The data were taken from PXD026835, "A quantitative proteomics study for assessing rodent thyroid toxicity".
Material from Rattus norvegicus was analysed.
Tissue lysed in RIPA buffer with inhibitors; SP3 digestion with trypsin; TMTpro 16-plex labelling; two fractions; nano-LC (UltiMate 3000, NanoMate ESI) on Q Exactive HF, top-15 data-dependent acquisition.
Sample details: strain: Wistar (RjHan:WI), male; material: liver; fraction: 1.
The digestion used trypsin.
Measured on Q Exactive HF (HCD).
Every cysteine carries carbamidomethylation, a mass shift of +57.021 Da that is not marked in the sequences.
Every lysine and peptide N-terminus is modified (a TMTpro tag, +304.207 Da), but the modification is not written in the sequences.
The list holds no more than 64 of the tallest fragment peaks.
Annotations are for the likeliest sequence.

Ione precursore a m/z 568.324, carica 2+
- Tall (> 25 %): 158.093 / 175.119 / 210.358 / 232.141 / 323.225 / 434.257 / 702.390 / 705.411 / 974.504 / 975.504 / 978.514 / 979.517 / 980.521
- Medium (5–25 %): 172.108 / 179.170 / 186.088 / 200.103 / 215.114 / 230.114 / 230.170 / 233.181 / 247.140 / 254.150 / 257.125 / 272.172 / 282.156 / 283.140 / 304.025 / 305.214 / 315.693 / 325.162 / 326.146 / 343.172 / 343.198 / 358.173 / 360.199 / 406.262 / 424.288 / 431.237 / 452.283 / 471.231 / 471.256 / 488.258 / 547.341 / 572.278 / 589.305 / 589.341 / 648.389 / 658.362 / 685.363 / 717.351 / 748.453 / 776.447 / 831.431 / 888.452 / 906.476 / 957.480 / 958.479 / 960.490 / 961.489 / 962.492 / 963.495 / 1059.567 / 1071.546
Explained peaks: y(1) at 175.12; y(2) at 232.14; y(3) at 360.20; y(4) at 431.24; y(5) at 488.26; y(6) at 589.31; y(7) at 702.39; b(1) at 434.26; b(2) at 547.34; b(3) at 648.39; b(4) at 705.41; b(5) at 776.45; y(1)-NH3 at 158.09; y(2)-NH3 at 215.11; y(3)-NH3 at 343.17; y(5)-NH3 at 471.23; y(6)-NH3 at 572.28; y(7)-NH3 at 685.36; a(1) at 406.26; a(5) at 748.45; int. TGA at 230.11; int. GAQ at 257.13; int. LTGA at 343.20; int. TGAQ at 358.17; cleaved tag at 305.21
First choice: ELTGAQGR
ID confidence: 0.99
Not ruled out: none
Modified residues: only the fixed ones | Chemical formula: C41[13C]7H83N13[15N]2O16 | Backbone bonds with an ion: 7 of 7 | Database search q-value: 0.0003 | Protein match: Enoyl-CoA hydratase domain-containing protein 3, mitochondrial (Echdc3, Q3MIE0) | Position in protein: 111-118 | Species: Rattus norvegicus